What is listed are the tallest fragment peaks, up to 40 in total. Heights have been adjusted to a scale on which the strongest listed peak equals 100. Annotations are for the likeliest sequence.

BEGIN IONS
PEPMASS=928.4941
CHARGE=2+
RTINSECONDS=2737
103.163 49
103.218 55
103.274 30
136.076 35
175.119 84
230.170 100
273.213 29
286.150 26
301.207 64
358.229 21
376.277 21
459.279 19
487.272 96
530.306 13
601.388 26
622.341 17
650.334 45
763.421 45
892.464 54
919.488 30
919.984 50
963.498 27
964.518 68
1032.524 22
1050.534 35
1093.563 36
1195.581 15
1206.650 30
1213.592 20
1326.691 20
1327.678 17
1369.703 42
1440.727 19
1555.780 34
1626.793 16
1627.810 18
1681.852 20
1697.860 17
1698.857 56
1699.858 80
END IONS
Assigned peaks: y1 +R at 175.119 | y4 +NLQ at 530.306 | y8 at 964.518 | y9 +E at 1093.563 | y10 +L at 1206.650 | y11 +Y at 1369.703 | y13 +GE at 1555.780 | b1 +(tmt)-A at 301.207 | b2 +G at 358.229 | b3 +E at 487.272 | b4 +Y at 650.334 | b5 +L at 763.421 | b6 +E at 892.464 | b7 +A at 963.498 | b8 +S at 1050.534 | b9 +Y at 1213.592 | b10 +L at 1326.691 | b11 +N at 1440.727 | b13 +LQ at 1681.852 | y2-NH3 at 286.150 | b8-H2O at 1032.524 | b9-H2O at 1195.581 | a1 at 273.213 | a3 at 459.279 | a4 at 622.341 | parent-H2O(2+) at 919.488 | parent-NH3(2+) at 919.984 | imm Y at 136.076 | whole tag at 230.170
Putative peptide: (tmt)-AGEYLEASYLNLQR [99%]
Modified residues: a TMT 6/10/11-plex tag on the N-terminus
Precursor mass error: +3.1 ppm
Bond coverage: 12 of 13
From protein: Complement C3 (C3, P01026)
Protein positions: 1172-1185
Precursor neutral mass: 1854.974 Da
Order taken from the database: L12-Q13

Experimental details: In terms of species, the sample is from Rattus norvegicus. The sample: material: adenohypophysis; multiplexed conditions: negative control and GnRH (gonadorelin) treated. The peptides result from digestion with trypsin. These are HCD spectra acquired on Q Exactive HF.